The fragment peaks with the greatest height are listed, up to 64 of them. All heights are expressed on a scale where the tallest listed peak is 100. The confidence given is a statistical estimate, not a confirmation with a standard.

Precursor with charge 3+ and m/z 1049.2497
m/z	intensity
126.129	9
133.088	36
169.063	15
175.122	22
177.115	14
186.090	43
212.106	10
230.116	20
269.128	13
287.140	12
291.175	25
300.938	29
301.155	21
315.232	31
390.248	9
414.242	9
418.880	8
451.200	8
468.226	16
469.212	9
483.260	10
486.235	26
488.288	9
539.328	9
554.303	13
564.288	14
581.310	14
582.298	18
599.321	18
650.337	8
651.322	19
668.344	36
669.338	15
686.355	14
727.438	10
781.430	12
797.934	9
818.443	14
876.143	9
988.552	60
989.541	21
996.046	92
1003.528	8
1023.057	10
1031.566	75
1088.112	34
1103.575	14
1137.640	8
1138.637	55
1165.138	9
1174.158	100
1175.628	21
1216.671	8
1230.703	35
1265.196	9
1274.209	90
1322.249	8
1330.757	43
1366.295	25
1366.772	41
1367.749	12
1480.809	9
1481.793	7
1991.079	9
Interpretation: GQTQALSIATLAPLGEHQIIDGLGIEESKR - very strong
Modified residues: none
Elemental formula: C136H229N39O46
Intensity explained: 74%
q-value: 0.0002
Protein: Polyribonucleotide nucleotidyltransferase (pnp, A0A7Z8CYB3)
Position in protein: 350-379
Taxon: Carnobacterium divergens
Measured neutral mass: 3144.727 Da
Ions assigned:
126.129	9	n/a
133.088	36	n/a
169.063	15	b2-NH3
175.122	22	y1
177.115	14	n/a
186.090	43	b2
212.106	10	int. QT-H2O
230.116	20	int. QT
269.128	13	b3-H2O
287.140	12	b3
291.175	25	n/a
300.938	29	n/a
301.155	21	int. TQA
315.232	31	n/a
390.248	9	y3
414.242	9	int. TQAL
418.880	8	n/a
451.200	8	n/a
468.226	16	b5-H2O
469.212	9	b5-NH3
483.260	10	n/a
486.235	26	b5
488.288	9	n/a
539.328	9	n/a
554.303	13	n/a
564.288	14	n/a
581.310	14	b6-H2O
582.298	18	b6-NH3
599.321	18	b6
650.337	8	n/a
651.322	19	n/a
668.344	36	b7-H2O
669.338	15	b7-NH3
686.355	14	b7
727.438	10	n/a
781.430	12	b8-H2O
797.934	9	y14 2+
818.443	14	y7
876.143	9	n/a
988.552	60	y9
989.541	21	n/a
996.046	92	y18 2+
1003.528	8	n/a
1023.057	10	y19-NH3 2+
1031.566	75	y19 2+
1088.112	34	y20 2+
1103.575	14	y10
1137.640	8	b12-H2O
1138.637	55	y21 2+
1165.138	9	y22-H2O 2+
1174.158	100	y22 2+
1175.628	21	n/a
1216.671	8	y11
1230.703	35	y23 2+
1265.196	9	y24-H2O 2+
1274.209	90	y24 2+
1322.249	8	y25-NH3 2+
1330.757	43	y25 2+
1366.295	25	y26 2+
1366.772	41	n/a
1367.749	12	n/a
1480.809	9	y28 2+
1481.793	7	n/a
1991.079	9	y18

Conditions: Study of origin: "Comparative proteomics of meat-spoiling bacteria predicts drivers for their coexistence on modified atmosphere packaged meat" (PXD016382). Experimental condition: material: bacterial cells; medium: meat simulation medium; time: exponential growth phase. Proteins were proteolysed with trypsin. Measured on Q Exactive HF-X (HCD).